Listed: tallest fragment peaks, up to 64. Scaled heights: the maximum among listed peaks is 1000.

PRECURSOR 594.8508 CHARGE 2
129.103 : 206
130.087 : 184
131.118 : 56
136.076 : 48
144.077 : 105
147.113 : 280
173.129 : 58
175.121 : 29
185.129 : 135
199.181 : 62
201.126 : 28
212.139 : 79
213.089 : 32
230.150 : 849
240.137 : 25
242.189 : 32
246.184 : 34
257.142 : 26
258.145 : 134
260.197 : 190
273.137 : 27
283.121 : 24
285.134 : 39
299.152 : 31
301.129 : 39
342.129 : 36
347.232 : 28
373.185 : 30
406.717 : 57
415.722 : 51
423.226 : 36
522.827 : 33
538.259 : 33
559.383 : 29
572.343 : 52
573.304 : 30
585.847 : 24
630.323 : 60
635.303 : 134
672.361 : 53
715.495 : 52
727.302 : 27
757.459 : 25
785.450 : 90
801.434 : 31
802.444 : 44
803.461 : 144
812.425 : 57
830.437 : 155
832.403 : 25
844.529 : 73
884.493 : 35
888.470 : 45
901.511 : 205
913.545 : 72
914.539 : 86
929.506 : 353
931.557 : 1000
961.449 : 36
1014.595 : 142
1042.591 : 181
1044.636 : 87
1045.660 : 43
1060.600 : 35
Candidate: [Carbamidomethyl]-SISERLSVLK
Match probability: 80%
Precursor neutral mass: 1187.687 Da
Ions assigned:
147.113: y1
260.197: y2
559.383: y5
844.529: y7
931.557: y8
1044.636: y9
522.827: y9(2+)
258.145: b2
630.323: b5
830.437: b7
415.722: b7(2+)
929.506: b8
1042.591: b9
129.103: y1-H2O
130.087: y1-NH3
242.189: y2-H2O
913.545: y8-H2O
914.539: y8-NH3
240.137: b2-H2O
812.425: b7-H2O
406.717: b7-H2O(2+)
230.150: a2
802.444: a7
901.511: a8
1014.595: a9
585.847: precursor-H2O(2+)
373.185: internal-SER

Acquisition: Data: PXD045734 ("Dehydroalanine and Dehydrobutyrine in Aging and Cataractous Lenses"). The biological material was derived from Homo sapiens. Recorded for this sample: material: lens fiber cells; extract: urea-insoluble fraction. enzyme=trypsin. The instrument was Q Exactive, and the fragmentation method was HCD.